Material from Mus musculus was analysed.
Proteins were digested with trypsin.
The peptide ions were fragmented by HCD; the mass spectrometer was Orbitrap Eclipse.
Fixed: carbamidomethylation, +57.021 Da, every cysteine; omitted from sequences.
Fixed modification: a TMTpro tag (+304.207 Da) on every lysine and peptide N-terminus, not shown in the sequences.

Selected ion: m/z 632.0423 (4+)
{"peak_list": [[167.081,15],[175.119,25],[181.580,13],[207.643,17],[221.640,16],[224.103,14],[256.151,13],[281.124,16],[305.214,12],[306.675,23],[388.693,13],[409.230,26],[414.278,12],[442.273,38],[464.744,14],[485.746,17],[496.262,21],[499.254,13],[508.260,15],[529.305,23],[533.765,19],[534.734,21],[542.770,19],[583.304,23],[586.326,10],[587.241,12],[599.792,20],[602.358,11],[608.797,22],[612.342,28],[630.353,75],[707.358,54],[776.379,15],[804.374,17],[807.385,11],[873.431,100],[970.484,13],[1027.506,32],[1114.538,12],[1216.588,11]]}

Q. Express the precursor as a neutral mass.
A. Subtract 1.00728 from the m/z and multiply the result by 4: 2524.140 Da.

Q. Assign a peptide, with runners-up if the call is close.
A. HSTPSNSSNPSGPPS[+79.9663]PNSPHR
Estimated confidence: very high

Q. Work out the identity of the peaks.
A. y1 = 175.119; y3 = 409.230; y4 = 496.262; y6 = 707.358; y9++ = 534.734; b1 = 442.273; b1++ = 221.640; b2 = 529.305; b3 = 630.353; b6++ = 464.744; b7++ = 508.260; b9 = 1216.588; b9++ = 608.797; y7-H3PO4 = 776.379; y7-H3PO4++ = 388.693; y8-H3PO4 = 873.431; y9-H3PO4 = 970.484; y9-H3PO4++ = 485.746; y10-H3PO4 = 1027.506; y11-H3PO4 = 1114.538; b2-H2O++ = 256.151; b3-H2O = 612.342; b3-H2O++ = 306.675; b7-H2O++ = 499.254; b8-H2O++ = 542.770; b9-H2O++ = 599.792; a1 = 414.278; a3 = 602.358; internal PSNSSN = 587.241; cleaved tag = 305.214

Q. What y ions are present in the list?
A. y1, y3, y4, y6 and y9.

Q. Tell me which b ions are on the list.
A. b1, b2, b3, b6, b7 and b9.

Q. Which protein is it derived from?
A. Serine/threonine-protein kinase MRCK beta (Cdc42bpb, Q7TT50), residues 1678 to 1698.

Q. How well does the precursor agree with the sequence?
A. That is an error of -0.6 ppm, since the calculated m/z is 632.0427.